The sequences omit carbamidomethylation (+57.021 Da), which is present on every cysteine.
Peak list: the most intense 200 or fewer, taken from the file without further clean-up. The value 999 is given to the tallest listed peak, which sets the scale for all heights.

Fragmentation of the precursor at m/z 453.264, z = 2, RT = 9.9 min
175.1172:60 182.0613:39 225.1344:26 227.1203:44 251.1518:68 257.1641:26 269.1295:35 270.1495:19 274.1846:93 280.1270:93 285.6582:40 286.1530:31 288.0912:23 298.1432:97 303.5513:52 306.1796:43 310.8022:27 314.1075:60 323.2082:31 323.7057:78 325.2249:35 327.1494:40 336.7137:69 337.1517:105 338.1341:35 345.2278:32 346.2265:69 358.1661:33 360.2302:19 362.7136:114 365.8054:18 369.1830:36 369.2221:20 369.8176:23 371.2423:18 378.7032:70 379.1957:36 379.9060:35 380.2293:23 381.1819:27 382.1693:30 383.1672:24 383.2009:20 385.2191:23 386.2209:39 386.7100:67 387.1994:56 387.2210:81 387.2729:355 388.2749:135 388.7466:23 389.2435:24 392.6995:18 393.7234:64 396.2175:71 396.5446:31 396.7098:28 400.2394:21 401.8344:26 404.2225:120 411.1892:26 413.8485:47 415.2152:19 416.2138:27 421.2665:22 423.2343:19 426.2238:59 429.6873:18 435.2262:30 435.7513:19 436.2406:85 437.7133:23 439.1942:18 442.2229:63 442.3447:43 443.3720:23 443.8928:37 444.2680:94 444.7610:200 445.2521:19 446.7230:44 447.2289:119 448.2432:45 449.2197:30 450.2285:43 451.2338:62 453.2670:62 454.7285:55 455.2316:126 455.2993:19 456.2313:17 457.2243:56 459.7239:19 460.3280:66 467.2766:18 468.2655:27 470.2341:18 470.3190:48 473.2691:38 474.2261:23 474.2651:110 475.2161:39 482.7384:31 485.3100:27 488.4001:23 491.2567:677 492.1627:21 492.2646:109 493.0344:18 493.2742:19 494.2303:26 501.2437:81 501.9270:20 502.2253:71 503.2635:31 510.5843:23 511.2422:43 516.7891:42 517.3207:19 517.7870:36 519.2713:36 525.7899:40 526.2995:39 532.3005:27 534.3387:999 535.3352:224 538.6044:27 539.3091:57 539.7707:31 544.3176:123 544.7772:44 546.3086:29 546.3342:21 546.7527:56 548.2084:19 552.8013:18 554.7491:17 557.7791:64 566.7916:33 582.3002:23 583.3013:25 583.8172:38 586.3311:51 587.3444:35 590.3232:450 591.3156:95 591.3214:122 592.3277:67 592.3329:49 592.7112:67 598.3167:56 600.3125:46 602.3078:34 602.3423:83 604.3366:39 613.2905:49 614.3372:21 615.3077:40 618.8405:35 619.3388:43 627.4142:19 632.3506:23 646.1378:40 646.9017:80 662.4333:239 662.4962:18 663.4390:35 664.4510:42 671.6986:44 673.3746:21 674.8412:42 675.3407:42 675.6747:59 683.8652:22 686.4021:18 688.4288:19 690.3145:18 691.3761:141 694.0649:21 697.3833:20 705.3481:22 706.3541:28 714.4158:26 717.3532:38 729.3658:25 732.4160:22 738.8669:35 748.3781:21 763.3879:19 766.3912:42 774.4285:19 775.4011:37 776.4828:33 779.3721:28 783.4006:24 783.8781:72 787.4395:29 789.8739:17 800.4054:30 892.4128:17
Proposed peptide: ENKFIVR, probability 99%
Calculated mass: 904.5131 Da; Intensity explained: 21%; Cleavages seen: 6 of 6; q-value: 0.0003; Residues the ladder does not order: none
Explained peaks:
* 175.1172 = y_1
* 257.1641 = y_2-NH3
* 274.1846 = y_2
* 323.2082 = y_5-NH3++
* 360.2302 = int. FIV
* 380.2293 = y_6-NH3++
* 387.2729 = y_3
* 388.2749 = y_3 13C
* 388.7466 = y_6++
* 501.2437 = b_4-H2O
* 502.2253 = b_4-NH3
* 517.3207 = y_4-NH3
* 534.3387 = y_4
* 614.3372 = b_5-H2O
* 615.3077 = b_5-NH3
* 632.3506 = b_5
* 662.4333 = y_5
* 663.4390 = y_5 13C
* 776.4828 = y_6

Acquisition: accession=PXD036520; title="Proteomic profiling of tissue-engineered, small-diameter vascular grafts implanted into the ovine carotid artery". The sample is from Ovis aries. enzyme=trypsin. Instrument used: timsTOF Pro.